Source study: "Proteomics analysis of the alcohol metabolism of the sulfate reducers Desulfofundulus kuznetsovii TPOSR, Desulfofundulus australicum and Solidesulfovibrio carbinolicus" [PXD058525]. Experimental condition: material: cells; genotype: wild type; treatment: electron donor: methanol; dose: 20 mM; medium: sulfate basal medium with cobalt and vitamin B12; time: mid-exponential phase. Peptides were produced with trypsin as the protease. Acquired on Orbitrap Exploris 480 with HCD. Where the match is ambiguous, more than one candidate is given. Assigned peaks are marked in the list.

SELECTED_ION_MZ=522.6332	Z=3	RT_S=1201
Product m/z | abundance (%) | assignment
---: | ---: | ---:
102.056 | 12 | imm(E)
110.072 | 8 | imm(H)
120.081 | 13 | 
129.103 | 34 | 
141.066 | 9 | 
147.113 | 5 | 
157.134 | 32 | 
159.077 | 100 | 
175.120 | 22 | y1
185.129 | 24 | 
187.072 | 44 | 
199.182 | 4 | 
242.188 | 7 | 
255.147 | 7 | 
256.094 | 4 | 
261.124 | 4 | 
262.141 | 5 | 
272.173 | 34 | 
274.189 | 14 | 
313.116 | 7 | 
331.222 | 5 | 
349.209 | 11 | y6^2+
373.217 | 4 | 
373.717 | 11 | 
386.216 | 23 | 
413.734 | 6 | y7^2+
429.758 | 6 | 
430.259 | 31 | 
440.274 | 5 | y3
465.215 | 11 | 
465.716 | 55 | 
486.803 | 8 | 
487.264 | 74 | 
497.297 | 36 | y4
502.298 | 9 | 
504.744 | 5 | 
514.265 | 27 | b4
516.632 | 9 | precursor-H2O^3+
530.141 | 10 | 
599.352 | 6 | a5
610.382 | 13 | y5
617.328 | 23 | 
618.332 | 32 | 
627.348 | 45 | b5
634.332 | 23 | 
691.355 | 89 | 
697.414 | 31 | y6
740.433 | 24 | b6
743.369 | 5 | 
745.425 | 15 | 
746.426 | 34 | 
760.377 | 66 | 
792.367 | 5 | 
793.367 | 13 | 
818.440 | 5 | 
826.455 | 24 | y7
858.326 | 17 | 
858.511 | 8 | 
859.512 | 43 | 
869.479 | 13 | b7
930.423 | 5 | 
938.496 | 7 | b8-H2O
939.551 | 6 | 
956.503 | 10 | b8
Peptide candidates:
- REVEILESLGHKR - firm
PTMs: none | Mass error: +5.9 ppm | Intensity explained: 24% | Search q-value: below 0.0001 | Protein: [FeFe] hydrogenase H-cluster radical SAM maturase HydG (C3Y92_05405, A0A4P6HZ97) | Observed mass: 1564.878 Da | Stretches of unproven order: R1-E4, H11-K12